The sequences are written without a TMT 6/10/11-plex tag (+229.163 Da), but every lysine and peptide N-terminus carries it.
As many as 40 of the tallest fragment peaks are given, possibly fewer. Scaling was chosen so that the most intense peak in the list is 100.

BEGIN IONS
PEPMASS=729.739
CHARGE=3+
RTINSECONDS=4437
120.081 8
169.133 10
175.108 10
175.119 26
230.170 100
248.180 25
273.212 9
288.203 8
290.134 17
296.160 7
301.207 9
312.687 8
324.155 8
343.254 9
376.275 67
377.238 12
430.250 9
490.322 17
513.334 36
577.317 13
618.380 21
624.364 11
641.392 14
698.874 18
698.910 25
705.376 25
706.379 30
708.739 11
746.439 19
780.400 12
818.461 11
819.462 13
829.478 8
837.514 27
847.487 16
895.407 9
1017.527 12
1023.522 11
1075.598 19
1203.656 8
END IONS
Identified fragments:
y1: 376.275
y2: 513.334
y3: 641.392
y5: 837.514
b1: 377.238
b2: 490.322
b3: 618.380
b4: 746.439
b5: 847.487
b7: 1075.598
b8: 1203.656
y3-NH3: 624.364
y3-NH3++: 312.687
b5-H2O: 829.478
immonium F: 120.081
intact tag: 230.170
Suggested sequence: FLQQTLDQM[+15.9949]PVQHK
Conf.: 99%
Other contenders: none
Chemical formula: C92[13C]8H161N23[15N]2O27S | Matched intensity: 54% | Backbone bonds with an ion: 11 of 13 | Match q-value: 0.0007 | Protein match: Mitochondrial proton/calcium exchanger protein (Letm1, P91927) | Location: 291-304 | Organism: Drosophila melanogaster | Neutral mass: 2186.195 Da

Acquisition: This sample is of Drosophila melanogaster origin. Proteolytic enzyme: trypsin. The instrument in this experiment was Orbitrap Fusion; ions were fragmented by HCD.